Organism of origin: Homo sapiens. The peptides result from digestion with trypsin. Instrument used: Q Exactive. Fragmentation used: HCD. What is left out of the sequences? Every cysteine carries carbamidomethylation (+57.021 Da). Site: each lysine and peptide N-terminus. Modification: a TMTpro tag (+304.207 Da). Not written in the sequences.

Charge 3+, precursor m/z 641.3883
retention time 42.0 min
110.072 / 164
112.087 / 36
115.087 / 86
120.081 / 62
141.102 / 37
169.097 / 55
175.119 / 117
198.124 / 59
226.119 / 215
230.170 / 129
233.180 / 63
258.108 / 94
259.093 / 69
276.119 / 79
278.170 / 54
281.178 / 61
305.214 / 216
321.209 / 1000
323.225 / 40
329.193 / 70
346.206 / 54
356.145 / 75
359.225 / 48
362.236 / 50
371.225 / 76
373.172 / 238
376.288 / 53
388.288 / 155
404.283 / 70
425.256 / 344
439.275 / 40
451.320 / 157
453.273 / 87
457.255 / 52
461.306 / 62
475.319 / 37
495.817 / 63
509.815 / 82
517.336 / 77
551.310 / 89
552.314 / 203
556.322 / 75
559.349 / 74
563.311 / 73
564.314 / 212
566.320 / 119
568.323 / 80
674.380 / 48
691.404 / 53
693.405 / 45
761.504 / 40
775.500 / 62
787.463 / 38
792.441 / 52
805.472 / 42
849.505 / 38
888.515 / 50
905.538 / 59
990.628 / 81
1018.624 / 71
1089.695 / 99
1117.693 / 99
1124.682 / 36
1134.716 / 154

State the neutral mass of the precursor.
1921.143 Da, where the mass equals 3 times (m/z − 1.00728).

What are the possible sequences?
RTEITIVKPQE, 99%

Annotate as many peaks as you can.
ion	m/z
imm(R-NH3)	112.087
y2-H2O	258.108
y2-NH3	259.093
y2	276.119
intact tag	305.214
b3++	346.206
y3-NH3	356.145
y3	373.172
b5++	453.273
b6++	509.815
b7++	559.349
b3-NH3	674.380
b3	691.404
b8++	775.500
b4-NH3	787.463
y4	805.472
b5-NH3	888.515
b5	905.538
a6	990.628
b6	1018.624
a7	1089.695
b7	1117.693

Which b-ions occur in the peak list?
b3, b5, b6, b7 and b8.

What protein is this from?
Septin-9 (SEPTIN9, Q9UHD8), residues 149 to 159.

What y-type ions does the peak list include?
y2, y3 and y4.